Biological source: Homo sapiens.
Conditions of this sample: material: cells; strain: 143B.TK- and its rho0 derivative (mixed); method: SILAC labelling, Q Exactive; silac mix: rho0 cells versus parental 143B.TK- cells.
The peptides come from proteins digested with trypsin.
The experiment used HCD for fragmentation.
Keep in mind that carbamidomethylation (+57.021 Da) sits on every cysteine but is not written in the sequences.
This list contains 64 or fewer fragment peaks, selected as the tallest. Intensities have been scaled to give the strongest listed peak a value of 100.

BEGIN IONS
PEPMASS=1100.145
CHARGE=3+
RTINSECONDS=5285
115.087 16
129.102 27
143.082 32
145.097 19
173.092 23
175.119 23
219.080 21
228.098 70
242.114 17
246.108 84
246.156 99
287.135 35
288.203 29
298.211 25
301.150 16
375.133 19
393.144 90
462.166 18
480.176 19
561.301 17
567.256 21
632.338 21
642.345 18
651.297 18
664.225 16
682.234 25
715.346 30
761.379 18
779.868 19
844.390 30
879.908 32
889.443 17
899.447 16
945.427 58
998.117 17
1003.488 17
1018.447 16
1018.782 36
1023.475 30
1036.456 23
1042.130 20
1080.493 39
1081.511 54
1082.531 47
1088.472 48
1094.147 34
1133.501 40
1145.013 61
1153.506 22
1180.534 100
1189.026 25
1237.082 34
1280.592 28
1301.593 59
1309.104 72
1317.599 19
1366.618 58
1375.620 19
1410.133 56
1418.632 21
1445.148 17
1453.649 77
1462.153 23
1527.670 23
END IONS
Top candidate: SSAM[+15.9949]SSDGSLAENGVMAEEKPAPQMNGSTGDAR
Estimated confidence: confident, 99%
Chemical formula: C129H212N40O55S3
Calculated mass: 3297.4184 Da
Intensity explained: 69%
Source protein: Constitutive coactivator of PPAR-gamma-like protein 1 (FAM120A, Q9NZB2)
Organism: Homo sapiens
Stretches of unproven order: G14-V15, P21-A22, Q24-D31
Interpreted peaks:
- y1, 175.119
- AM[+15.9949] internal, 219.080
- b3-18, 228.098
- b3, 246.108
- y2, 246.156
- b4-18, 375.133
- b4, 393.144
- b5-18, 462.166
- b5, 480.176
- y11(2+), 567.256
- y13(2+), 651.297
- b7-18, 664.225
- b7, 682.234
- y14(2+), 715.346
- y15(2+), 779.868
- y16(2+), 844.390
- y17(2+), 879.908
- y18(2+), 945.427
- y30(3+), 1018.447
- y30(3+)+i, 1018.782
- y20(2+), 1023.475
- y10, 1036.456
- y31(3+), 1042.130
- y21(2+), 1080.493
- prec-18(3+), 1094.147
- y11, 1133.501
- y22(2+), 1145.013
- y23(2+), 1180.534
- y24(2+), 1237.082
- y25(2+), 1280.592
- y13, 1301.593
- y26(2+), 1309.104
- y27(2+), 1366.618
- y28(2+), 1410.133
- y29-17(2+), 1445.148
- y29(2+), 1453.649